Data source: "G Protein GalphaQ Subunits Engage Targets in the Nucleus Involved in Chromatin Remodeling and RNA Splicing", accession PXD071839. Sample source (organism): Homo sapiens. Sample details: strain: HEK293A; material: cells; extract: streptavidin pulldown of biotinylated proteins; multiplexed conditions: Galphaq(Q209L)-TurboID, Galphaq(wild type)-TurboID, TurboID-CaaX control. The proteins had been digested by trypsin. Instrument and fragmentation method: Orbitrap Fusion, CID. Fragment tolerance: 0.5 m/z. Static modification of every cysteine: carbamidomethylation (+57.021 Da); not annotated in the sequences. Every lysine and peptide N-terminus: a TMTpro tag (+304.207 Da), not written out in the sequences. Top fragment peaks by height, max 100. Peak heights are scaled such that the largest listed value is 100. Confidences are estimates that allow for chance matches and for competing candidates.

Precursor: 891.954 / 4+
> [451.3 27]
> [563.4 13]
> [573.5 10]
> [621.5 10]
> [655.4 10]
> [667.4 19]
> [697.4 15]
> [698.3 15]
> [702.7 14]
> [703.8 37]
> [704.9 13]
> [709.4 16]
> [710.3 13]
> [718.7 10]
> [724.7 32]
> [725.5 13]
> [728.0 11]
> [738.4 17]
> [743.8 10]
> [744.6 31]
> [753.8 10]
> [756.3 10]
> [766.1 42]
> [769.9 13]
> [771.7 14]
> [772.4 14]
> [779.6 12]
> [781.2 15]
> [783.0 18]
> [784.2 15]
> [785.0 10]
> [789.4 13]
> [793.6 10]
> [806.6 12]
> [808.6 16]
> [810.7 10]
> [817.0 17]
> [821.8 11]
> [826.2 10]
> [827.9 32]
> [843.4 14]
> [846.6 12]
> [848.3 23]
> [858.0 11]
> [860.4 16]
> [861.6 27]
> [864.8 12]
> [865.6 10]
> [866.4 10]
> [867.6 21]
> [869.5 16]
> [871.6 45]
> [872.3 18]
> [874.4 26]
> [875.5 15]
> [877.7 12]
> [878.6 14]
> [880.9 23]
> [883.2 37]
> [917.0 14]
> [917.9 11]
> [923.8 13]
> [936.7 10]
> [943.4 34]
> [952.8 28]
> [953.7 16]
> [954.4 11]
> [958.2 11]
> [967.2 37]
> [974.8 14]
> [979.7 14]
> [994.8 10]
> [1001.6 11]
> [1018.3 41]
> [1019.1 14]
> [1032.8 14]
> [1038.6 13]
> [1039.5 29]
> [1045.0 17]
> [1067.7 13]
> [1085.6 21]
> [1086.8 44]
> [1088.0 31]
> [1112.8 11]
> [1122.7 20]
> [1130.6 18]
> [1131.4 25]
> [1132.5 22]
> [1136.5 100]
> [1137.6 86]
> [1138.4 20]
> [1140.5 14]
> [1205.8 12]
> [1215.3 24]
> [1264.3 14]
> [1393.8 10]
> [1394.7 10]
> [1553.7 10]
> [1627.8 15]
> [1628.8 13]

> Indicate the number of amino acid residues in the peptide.
The peptide is 25 residues long.

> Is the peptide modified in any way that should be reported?
No, none.

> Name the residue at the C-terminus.
Lysine, written K.

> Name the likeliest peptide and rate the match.
EESESTAVGQAHSDISKDMSEASEK
Confidence in the match: confident

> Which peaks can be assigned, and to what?
m/z 1086.8: y14^2
m/z 766.1: b12^2
m/z 1018.3: y13^2
m/z 943.4: b21^3
m/z 724.7: y14^3
m/z 451.3: y1
m/z 1085.6: y7
m/z 867.6: y5
m/z 667.4: y3
m/z 738.4: y4
m/z 974.8: y12^2
m/z 1264.3: y18^2
m/z 1038.6: b7
m/z 563.4: b2 or y2-NH3
m/z 1393.8: y21^2 or b11

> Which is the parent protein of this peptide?
A-kinase anchor protein 12 (AKAP12, Q02952), residues 1616 to 1640.

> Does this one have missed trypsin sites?
Missed after K17; count 1.

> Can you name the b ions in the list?
b7, b12 and b21.